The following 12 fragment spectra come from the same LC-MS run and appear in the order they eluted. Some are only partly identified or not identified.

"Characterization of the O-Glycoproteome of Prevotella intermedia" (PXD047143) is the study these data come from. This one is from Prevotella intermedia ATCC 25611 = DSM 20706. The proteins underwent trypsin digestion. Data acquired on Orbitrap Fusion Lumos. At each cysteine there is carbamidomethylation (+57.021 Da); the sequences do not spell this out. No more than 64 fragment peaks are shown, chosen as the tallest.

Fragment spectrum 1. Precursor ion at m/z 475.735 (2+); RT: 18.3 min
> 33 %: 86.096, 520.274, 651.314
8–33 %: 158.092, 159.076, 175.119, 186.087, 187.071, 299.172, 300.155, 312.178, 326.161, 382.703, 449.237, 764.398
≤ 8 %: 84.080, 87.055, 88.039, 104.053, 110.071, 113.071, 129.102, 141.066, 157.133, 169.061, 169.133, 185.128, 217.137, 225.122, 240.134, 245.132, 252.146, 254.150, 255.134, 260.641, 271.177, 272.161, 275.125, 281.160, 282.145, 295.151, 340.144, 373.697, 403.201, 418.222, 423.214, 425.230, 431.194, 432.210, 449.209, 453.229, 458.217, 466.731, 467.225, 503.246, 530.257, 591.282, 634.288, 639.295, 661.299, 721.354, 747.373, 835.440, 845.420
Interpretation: N(deam)AIMAHHR
Match probability: 99%
Competing matches: none
Formula: C39H63N15O11S | Bonds covered: 7 of 7
Annotated peaks: 86.096 -> imm(L/I); 88.039 -> a1; 104.053 -> imm(M); 110.071 -> imm(H); 157.133 -> int AI-CO; 158.092 -> y1-NH3; 159.076 -> a2; 169.061 -> b2-H2O; 175.119 -> y1; 185.128 -> int AI; 187.071 -> b2; 217.137 -> int IM-CO; 245.132 -> int IM; 260.641 -> y4 2+; 272.161 -> a3; 275.125 -> int HH; 282.145 -> b3-H2O; 295.151 -> y2-NH3; 300.155 -> b3; 312.178 -> y2; 326.161 -> y5 2+; 340.144 -> int MAH; 382.703 -> y6 2+; 403.201 -> a4; 418.222 -> y7 2+; 431.194 -> b4; 432.210 -> y3-NH3; 449.237 -> y3; 453.229 -> int IMAH; 466.731 -> prec-H2O 2+; 467.225 -> prec-NH3 2+; 503.246 -> y4-NH3; 520.274 -> y4; 634.288 -> y5-NH3; 639.295 -> b6; 651.314 -> y5; 747.373 -> y6-NH3; 764.398 -> y6; 835.440 -> y7

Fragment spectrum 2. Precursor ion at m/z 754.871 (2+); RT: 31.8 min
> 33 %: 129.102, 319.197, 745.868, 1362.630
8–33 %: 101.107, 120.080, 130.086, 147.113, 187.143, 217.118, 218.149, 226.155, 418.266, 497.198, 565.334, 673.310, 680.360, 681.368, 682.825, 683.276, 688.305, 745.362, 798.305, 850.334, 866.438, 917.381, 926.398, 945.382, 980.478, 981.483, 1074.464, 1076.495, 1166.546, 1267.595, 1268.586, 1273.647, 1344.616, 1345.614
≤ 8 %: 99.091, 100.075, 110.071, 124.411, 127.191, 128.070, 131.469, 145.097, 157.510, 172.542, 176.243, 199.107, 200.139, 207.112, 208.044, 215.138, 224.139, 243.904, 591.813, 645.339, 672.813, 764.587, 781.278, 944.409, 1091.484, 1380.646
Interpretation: KP(ox)TGENWDFVTAK
Match probability: 75%
Competing matches: other [25%]
Annotated peaks: 101.107 -> a1; 120.080 -> imm(F); 129.102 -> y1-H2O; 130.086 -> y1-NH3; 147.113 -> y1; 200.139 -> y2-H2O; 218.149 -> y2; 224.139 -> b2-H2O; 319.197 -> y3; 418.266 -> y4; 565.334 -> y5; 672.813 -> b12-H2O 2+; 673.310 -> b12-NH3 2+; 680.360 -> y6; 745.868 -> prec-H2O 2+; 866.438 -> y7; 926.398 -> b8-H2O; 944.409 -> b8; 980.478 -> y8; 1091.484 -> b9; 1166.546 -> y10; 1267.595 -> y11; 1344.616 -> b12-H2O; 1345.614 -> b12-NH3; 1362.630 -> b12; 1380.646 -> y12

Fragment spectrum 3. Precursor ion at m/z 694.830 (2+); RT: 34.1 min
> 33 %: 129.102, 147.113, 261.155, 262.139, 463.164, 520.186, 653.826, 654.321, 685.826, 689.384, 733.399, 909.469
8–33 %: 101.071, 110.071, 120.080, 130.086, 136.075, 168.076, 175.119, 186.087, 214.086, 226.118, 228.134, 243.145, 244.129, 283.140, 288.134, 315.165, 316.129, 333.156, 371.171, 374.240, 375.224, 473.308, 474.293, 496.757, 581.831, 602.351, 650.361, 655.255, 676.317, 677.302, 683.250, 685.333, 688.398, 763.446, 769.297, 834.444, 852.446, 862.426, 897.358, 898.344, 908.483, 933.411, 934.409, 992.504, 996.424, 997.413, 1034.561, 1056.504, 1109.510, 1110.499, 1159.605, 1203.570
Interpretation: QGFM(ox)GYSQVIN(deam)K
Match probability: 90%
Competing matches: none
Formula: C61H93N15O20S | Bonds covered: 10 of 11
Annotated peaks: 101.071 -> a1; 120.080 -> imm(F); 129.102 -> y1-H2O; 130.086 -> y1-NH3; 136.075 -> imm(Y); 147.113 -> y1; 168.076 -> b2-H2O; 186.087 -> b2; 228.134 -> int QV; 244.129 -> y2-H2O; 262.139 -> y2; 315.165 -> int SQV; 316.129 -> b3-NH3; 333.156 -> b3; 375.224 -> y3; 463.164 -> b4-NH3; 474.293 -> y4; 520.186 -> b5-NH3; 602.351 -> y5; 683.250 -> b6-NH3; 685.826 -> prec-H2O 2+; 689.384 -> y6; 769.297 -> b7-H2O; 852.446 -> y7; 897.358 -> b8-H2O; 898.344 -> b8-NH3; 909.469 -> y8; 992.504 -> y9-CH4SO; 996.424 -> b9-H2O; 997.413 -> b9-NH3; 1056.504 -> y9; 1109.510 -> b10-H2O; 1110.499 -> b10-NH3; 1203.570 -> y10

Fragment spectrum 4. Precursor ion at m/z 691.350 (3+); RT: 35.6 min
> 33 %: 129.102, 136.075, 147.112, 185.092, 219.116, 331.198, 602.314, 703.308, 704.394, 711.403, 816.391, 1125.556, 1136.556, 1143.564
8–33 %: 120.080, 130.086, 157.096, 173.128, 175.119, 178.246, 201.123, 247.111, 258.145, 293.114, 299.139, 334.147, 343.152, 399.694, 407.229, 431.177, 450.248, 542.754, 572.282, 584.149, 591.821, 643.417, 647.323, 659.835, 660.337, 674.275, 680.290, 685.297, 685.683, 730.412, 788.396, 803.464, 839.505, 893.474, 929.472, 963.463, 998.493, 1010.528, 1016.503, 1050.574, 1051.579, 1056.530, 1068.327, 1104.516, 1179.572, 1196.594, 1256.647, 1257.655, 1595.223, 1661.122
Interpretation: M(ox)GVTQST(-h2o)ILSYYKPTQEK
Match probability: 15%
Competing matches: M(ox)GVT(-h2o)QSTILSYYKPTQEK [10%]; M(ox)GVTQS(-h2o)TILSYYKPTQEK [10%]; other [65%]
Annotated peaks (top candidate): 129.102 -> y1-H2O; 130.086 -> y1-NH3; 136.075 -> imm(Y); 147.112 -> y1; 157.096 -> int GV; 173.128 -> int VT-CO; 201.123 -> int VT; 258.145 -> y2-H2O; 572.282 -> y9 2+; 602.314 -> y5; 685.297 -> b7-H2O; 685.683 -> prec-NH3 3+; 703.308 -> b7; 730.412 -> y6; 788.396 -> a8; 816.391 -> b8; 893.474 -> y7; 929.472 -> b9; 963.463 -> b17 2+; 998.493 -> b10-H2O; 1016.503 -> b10; 1056.530 -> y8; 1125.556 -> y9-H2O; 1143.564 -> y9; 1179.572 -> b11; 1256.647 -> y10; 1257.655 -> y10 M+1

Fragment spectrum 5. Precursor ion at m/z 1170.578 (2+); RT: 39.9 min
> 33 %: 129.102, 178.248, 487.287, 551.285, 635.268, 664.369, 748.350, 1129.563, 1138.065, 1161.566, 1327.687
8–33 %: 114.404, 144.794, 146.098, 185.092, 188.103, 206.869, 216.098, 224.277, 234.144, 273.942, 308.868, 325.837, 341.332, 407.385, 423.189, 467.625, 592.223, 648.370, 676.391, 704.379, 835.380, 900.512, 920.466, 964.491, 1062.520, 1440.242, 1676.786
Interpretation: KEDFDISINNDGDLVIKM(ox)EK as its M+1 isotope
Match probability: 90%
Competing matches: none
Formula: C100H163N25O37S | Bonds covered: 7 of 19
Annotated peaks: 129.102 -> y1-H2O; 423.189 -> y3; 487.287 -> y4-CH4SO; 551.285 -> y4; 635.268 -> b5; 664.369 -> y5; 748.350 -> b6; 835.380 -> b7; 1062.520 -> b9; 1161.566 -> prec-NH3 2+; 1327.687 -> y12-CH4SO

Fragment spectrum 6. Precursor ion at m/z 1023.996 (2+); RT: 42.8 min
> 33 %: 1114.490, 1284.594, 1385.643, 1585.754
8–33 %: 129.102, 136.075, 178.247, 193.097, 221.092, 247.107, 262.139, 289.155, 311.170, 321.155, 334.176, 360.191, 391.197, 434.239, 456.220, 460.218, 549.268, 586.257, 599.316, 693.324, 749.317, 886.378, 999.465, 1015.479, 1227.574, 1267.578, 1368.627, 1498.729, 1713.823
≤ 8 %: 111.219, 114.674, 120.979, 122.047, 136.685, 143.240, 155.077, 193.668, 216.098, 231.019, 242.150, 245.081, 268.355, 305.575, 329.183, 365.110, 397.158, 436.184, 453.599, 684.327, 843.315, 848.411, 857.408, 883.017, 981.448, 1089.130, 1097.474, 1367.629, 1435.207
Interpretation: GYLGASLTGLDLHYNGH(ox)DK
Match probability: 45%
Competing matches: other [55%]
Annotated peaks: 129.102 -> y1-H2O; 136.075 -> imm(Y); 193.097 -> a2; 216.098 -> int GAS; 221.092 -> b2; 242.150 -> int LGA; 262.139 -> y2; 329.183 -> int LGAS; 334.176 -> b3; 391.197 -> b4; 549.268 -> b6; 586.257 -> y5; 693.324 -> y12 2+; 749.317 -> y6; 848.411 -> y16-H2O 2+; 857.408 -> y16 2+; 886.378 -> y7; 981.448 -> y8-H2O; 999.465 -> y8; 1015.479 -> prec-NH3 2+; 1114.490 -> y9; 1227.574 -> y10; 1267.578 -> y11-NH3; 1284.594 -> y11; 1367.629 -> y12-H2O; 1368.627 -> y12-NH3; 1385.643 -> y12; 1498.729 -> y13; 1585.754 -> y14; 1713.823 -> y16

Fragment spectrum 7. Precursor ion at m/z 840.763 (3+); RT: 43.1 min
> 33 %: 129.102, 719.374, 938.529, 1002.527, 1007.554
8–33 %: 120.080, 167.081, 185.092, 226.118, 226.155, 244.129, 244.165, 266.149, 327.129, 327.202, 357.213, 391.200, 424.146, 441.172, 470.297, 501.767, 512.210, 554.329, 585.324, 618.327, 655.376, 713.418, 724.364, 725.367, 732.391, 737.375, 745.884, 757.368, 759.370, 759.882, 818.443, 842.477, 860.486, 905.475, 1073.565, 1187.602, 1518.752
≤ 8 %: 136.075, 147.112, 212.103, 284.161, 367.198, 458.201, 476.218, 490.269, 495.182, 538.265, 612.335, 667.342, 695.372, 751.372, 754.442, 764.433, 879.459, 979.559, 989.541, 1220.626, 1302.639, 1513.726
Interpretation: KDLIDKFFPNN(deam)NAPSVTGAVM(ox)PK
Match probability: 80%
Competing matches: KDLIDKFFPN(deam)NNAPSVTGAVM(ox)PK [15%]
Annotated peaks (top candidate): 120.080 -> imm(F); 129.102 -> y1-H2O; 147.112 -> y1; 167.081 -> int PS-H2O; 185.092 -> int PS; 212.103 -> int PN; 226.118 -> b2-H2O; 226.155 -> y2-H2O; 244.129 -> b2; 244.165 -> y2; 284.161 -> b5-H2O 2+; 327.129 -> int PNN(deam); 327.202 -> y3-CH4SO; 357.213 -> b3; 391.200 -> y3; 441.172 -> int PNN(deam)N; 470.297 -> b4; 490.269 -> y4; 501.767 -> y10 2+; 512.210 -> int PNN(deam)NA; 538.265 -> int DKFF; 554.329 -> y6-CH4SO; 585.324 -> b5; 618.327 -> y6; 655.376 -> y7-CH4SO; 667.342 -> b11 2+; 713.418 -> b6; 719.374 -> y7; 724.364 -> b12 2+; 725.367 -> y15-CH4SO 2+; 751.372 -> b13-NH3 2+; 754.442 -> y8-CH4SO; 757.368 -> y15 2+; 759.882 -> b13 2+; 818.443 -> y8; 842.477 -> b7-H2O; 860.486 -> b7; 905.475 -> y9; 938.529 -> y10-CH4SO; 979.559 -> a8; 989.541 -> b8-H2O; 1002.527 -> y10; 1007.554 -> b8; 1073.565 -> y11; 1187.602 -> y12; 1302.639 -> y13; 1513.726 -> y15; 1518.752 -> b13

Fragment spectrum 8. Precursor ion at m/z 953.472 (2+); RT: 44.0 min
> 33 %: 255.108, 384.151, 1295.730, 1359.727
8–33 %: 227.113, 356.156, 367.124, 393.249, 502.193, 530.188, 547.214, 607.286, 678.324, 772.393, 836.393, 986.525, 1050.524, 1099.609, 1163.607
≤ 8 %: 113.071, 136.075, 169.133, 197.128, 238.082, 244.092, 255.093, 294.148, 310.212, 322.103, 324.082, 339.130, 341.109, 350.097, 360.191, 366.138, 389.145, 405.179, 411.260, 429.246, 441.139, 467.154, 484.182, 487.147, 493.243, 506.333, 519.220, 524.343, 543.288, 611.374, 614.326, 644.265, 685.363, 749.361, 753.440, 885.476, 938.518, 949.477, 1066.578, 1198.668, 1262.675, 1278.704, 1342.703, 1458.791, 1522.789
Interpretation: (+26)-NNEYPVITISAANAQM(ox)K
Match probability: 85%
Competing matches: other [15%]
Bonds covered: 13 of 16
Annotated peaks: 113.071 -> a1; 136.075 -> imm(Y); 169.133 -> int PV-CO; 197.128 -> int PV; 227.113 -> a2; 238.082 -> b2-NH3; 244.092 -> int NE; 255.108 -> b2; 294.148 -> y2; 310.212 -> int PVI; 356.156 -> a3; 360.191 -> int YPV; 366.138 -> b3-H2O; 367.124 -> b3-NH3; 384.151 -> b3; 405.179 -> y3-NH3; 411.260 -> int PVIT; 429.246 -> y4-CH4SO; 493.243 -> y4; 519.220 -> a4; 524.343 -> int PVITI; 530.188 -> b4-NH3; 543.288 -> y5-CH4SO; 547.214 -> b4; 607.286 -> y5; 611.374 -> int PVITIS; 614.326 -> y6-CH4SO; 644.265 -> b5; 678.324 -> y6; 685.363 -> y7-CH4SO; 749.361 -> y7; 772.393 -> y8-CH4SO; 836.393 -> y8; 885.476 -> y9-CH4SO; 949.477 -> y9; 986.525 -> y10-CH4SO; 1050.524 -> y10; 1099.609 -> y11-CH4SO; 1163.607 -> y11; 1262.675 -> y12; 1295.730 -> y13-CH4SO; 1342.703 -> y13-NH3; 1359.727 -> y13; 1458.791 -> y14-CH4SO; 1522.789 -> y14

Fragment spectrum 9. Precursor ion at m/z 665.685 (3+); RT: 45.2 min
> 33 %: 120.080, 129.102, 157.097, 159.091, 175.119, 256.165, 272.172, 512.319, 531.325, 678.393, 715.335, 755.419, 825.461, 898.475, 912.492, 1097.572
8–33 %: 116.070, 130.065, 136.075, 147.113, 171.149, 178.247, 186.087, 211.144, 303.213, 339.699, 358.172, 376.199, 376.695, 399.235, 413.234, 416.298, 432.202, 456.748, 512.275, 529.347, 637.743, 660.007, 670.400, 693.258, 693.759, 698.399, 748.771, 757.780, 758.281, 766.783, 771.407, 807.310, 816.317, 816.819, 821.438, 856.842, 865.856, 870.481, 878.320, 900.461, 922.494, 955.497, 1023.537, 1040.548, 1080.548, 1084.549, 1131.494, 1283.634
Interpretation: RIELWGE(me)GQSFFD(me)VKR
Match probability: 55%
Competing matches: RIELWGE(me)GQSFFDVK(me)R [30%]
Annotated peaks (top candidate): 120.080 -> imm(F); 159.091 -> imm(W); 175.119 -> y1; 186.087 -> int GQ; 303.213 -> y2; 339.699 -> y5 2+; 399.235 -> b3; 413.234 -> y6 2+; 456.748 -> y7 2+; 512.319 -> b4; 531.325 -> y4; 660.007 -> prec-NH3 3+; 670.400 -> a5; 678.393 -> y5; 698.399 -> b5; 755.419 -> b6; 825.461 -> y6; 870.481 -> a7; 898.475 -> b7; 912.492 -> y7; 955.497 -> b8; 1040.548 -> y8; 1080.548 -> y9-NH3; 1097.572 -> y9

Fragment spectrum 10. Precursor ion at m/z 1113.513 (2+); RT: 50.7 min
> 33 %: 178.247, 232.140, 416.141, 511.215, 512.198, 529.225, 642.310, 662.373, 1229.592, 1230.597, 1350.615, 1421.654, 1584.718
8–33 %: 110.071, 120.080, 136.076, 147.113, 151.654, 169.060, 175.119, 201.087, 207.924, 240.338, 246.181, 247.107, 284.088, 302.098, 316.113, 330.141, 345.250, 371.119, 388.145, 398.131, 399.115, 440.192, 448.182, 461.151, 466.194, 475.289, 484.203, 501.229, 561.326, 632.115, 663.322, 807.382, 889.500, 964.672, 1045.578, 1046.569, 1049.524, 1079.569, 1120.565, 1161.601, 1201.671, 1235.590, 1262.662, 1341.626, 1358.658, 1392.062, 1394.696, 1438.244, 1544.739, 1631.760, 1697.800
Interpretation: (ac)-SGDNILYADDACNITSEVVK
Match probability: 55%
Competing matches: other [45%]
Annotated peaks: 136.076 -> imm(Y); 147.113 -> y1; 169.060 -> b2-H2O; 246.181 -> y2; 284.088 -> b3-H2O; 302.098 -> b3; 345.250 -> y3; 388.145 -> a4; 398.131 -> b4-H2O; 399.115 -> b4-NH3; 416.141 -> b4; 501.229 -> a5; 511.215 -> b5-H2O; 512.198 -> b5-NH3; 529.225 -> b5; 561.326 -> y5; 642.310 -> b6; 662.373 -> y6; 889.500 -> y8; 1049.524 -> y9; 1120.565 -> y10; 1235.590 -> y11; 1350.615 -> y12; 1421.654 -> y13; 1584.718 -> y14; 1697.800 -> y15

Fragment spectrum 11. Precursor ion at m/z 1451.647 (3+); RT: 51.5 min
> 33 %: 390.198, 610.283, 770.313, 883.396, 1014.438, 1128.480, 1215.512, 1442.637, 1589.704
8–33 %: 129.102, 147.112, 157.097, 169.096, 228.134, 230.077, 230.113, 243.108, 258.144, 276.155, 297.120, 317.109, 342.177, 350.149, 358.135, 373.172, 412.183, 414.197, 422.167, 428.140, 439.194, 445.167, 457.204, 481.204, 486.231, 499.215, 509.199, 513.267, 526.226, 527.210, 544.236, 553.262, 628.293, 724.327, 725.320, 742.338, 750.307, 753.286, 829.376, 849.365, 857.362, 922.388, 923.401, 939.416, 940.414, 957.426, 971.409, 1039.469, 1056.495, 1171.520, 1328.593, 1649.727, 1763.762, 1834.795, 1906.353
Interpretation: no confident match

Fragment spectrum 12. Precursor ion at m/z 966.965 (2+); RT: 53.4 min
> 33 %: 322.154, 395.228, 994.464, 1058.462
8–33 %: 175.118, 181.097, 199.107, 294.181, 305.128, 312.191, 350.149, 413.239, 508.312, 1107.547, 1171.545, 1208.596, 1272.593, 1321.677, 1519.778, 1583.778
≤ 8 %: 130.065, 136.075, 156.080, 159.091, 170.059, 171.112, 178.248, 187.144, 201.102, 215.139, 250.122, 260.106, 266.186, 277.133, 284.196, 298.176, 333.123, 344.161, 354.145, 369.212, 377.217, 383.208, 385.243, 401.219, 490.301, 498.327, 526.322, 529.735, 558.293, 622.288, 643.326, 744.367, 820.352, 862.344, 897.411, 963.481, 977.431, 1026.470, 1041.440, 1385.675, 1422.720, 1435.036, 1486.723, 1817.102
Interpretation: WYPTITIPVM(diox)VYM(ox)DR
Match probability: 85%
Competing matches: other [15%]
Formula: C89H133N19O25S2 | Bonds covered: 8 of 14
Annotated peaks: 136.075 -> imm(Y); 159.091 -> imm(W); 175.118 -> y1; 294.181 -> int PTI-H2O; 312.191 -> int PTI; 322.154 -> a2; 350.149 -> b2; 413.239 -> int PTIT; 526.322 -> int PTITI; 529.735 -> y8 2+; 622.288 -> int PVM(diox)VY; 643.326 -> b5-H2O; 744.367 -> b6-H2O; 862.344 -> y6; 897.411 -> y7-CH4SO; 994.464 -> y8-CH4SO; 1041.440 -> y8-NH3; 1058.462 -> y8; 1107.547 -> y9-CH4SO; 1171.545 -> y9; 1208.596 -> y10-CH4SO; 1272.593 -> y10; 1321.677 -> y11-CH4SO; 1385.675 -> y11; 1422.720 -> y12-CH4SO; 1486.723 -> y12; 1519.778 -> y13-CH4SO; 1583.778 -> y13